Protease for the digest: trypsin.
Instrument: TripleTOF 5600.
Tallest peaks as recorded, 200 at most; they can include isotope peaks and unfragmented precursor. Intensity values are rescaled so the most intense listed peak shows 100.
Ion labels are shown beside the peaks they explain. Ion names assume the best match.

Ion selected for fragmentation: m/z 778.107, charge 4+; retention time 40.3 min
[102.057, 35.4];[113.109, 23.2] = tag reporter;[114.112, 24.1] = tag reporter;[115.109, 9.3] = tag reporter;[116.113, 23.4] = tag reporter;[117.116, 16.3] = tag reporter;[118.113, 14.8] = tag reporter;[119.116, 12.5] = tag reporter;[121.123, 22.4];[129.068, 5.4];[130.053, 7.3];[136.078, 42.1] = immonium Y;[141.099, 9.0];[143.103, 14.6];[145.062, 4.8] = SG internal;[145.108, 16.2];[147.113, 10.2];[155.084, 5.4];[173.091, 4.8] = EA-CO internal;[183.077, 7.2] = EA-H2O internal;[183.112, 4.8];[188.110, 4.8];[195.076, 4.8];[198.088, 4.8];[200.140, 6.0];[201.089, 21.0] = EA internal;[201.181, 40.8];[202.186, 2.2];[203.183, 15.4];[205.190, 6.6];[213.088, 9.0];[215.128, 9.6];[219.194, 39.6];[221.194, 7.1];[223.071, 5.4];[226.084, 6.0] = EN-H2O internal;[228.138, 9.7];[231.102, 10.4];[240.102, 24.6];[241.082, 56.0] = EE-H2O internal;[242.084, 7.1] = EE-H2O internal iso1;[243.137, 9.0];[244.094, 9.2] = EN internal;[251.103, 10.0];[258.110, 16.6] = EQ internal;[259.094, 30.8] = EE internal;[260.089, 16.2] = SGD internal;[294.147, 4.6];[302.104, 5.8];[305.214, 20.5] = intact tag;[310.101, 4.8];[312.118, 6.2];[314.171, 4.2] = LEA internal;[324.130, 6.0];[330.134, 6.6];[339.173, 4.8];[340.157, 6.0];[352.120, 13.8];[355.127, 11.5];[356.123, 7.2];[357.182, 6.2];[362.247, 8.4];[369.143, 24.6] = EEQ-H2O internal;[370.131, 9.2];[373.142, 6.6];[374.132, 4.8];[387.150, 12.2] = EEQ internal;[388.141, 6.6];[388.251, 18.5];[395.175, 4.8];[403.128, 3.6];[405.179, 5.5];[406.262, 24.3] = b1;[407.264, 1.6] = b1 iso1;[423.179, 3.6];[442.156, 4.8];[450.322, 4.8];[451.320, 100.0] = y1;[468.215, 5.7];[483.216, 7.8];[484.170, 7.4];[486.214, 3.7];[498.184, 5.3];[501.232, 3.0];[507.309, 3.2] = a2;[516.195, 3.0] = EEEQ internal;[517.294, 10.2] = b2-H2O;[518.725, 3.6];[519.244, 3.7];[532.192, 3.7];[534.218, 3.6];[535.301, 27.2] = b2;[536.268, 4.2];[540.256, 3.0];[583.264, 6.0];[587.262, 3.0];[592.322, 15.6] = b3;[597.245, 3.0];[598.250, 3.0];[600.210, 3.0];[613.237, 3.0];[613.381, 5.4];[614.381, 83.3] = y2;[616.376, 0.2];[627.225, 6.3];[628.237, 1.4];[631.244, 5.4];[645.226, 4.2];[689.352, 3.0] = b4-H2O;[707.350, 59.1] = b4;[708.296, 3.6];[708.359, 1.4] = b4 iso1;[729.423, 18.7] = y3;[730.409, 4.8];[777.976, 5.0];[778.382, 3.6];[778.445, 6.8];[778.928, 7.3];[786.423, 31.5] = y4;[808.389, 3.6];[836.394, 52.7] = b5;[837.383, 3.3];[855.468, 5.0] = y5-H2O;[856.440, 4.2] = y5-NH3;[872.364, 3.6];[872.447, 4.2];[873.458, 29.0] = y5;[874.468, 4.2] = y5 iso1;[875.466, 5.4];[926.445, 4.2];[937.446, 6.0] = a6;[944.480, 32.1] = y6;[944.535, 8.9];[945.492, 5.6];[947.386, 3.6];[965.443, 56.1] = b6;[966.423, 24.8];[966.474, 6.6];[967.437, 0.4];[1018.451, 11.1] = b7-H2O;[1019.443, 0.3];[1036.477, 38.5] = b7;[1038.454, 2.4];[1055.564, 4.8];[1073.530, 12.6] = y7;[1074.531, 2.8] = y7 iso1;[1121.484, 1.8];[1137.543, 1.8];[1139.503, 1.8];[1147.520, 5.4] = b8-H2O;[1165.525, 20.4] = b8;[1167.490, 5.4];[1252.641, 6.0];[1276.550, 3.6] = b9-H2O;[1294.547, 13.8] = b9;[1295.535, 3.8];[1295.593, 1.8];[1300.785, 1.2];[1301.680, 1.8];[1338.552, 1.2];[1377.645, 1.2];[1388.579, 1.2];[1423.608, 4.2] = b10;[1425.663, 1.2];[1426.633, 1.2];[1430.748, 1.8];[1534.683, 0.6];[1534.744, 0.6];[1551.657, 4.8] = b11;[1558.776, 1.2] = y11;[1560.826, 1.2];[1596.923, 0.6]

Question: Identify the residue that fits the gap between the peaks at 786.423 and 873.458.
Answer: The step is 87.035; serine (S) has residue mass 87.032 and matches it.

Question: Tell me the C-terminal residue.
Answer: K = lysine.

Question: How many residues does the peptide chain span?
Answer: Residue count: 22.

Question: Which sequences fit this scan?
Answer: [+304.2054]-TEGDEEAEEEQEENLEASGDYK[+304.2054] - secure

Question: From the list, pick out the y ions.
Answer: y1, y2, y3, y4, y5, y6, y7 and y11.

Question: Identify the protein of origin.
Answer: X-ray repair cross-complementing protein 6 (XRCC6, P12956), residues 10 to 31.

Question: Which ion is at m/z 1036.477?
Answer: Identity of m/z 1036.477: b7 - the first 7 residues (TEGDEEA), charge 1+.

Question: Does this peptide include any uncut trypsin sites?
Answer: None.